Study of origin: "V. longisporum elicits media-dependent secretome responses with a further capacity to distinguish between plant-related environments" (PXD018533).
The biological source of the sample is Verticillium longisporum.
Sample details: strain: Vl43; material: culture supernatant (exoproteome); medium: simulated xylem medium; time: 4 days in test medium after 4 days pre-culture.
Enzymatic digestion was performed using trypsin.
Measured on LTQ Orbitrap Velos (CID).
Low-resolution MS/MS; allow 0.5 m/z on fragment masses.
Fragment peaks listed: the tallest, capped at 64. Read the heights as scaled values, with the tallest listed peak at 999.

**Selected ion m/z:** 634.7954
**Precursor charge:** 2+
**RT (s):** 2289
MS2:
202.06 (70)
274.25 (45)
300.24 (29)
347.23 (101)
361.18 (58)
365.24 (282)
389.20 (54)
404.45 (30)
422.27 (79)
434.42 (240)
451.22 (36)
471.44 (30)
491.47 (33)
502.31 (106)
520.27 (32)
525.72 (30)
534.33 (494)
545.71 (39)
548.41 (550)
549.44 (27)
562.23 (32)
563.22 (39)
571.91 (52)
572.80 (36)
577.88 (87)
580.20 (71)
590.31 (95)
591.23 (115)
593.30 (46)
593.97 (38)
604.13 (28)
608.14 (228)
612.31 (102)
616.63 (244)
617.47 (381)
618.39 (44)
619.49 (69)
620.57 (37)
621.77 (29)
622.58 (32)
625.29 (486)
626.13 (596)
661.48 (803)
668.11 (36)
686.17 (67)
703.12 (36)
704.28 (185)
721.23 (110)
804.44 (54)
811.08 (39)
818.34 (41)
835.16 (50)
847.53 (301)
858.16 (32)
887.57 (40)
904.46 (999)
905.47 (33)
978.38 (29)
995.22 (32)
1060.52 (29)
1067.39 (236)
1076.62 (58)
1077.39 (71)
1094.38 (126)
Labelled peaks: y7 = 904.46; y5 = 661.48; precursor-18^2 = 626.13; y4 = 548.41; y8^2 = 534.33; y6 = 847.53; b3 = 365.24; y3 = 434.42; y8 = 1067.39; b5 = 608.14; b6-17 = 704.28; b9 = 1094.38; b5-17 = 591.23; b6 = 721.23; b3-18 = 347.23; b5-18 = 590.31; y9^2 = 577.88; b4 = 422.27; b2 = 202.06; b9-18 = 1076.62; y2 = 274.25; b7-17 = 818.34; y7-17 = 887.57; y7 iso1 = 905.47; b8-17 = 978.38; y4 iso1 = 549.44
Rank 1: NSYGWLNC(cam)VR
How sure: 0.99
Competing matches: none found
Modified residues: carbamidomethylation on C8
Calculated monoisotopic mass: 1267.5768 Da
Precursor error: -0.4 ppm
Intensity explained: 69%
Bonds covered: 9 of 9
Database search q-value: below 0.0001
Neutral mass: 1267.576 Da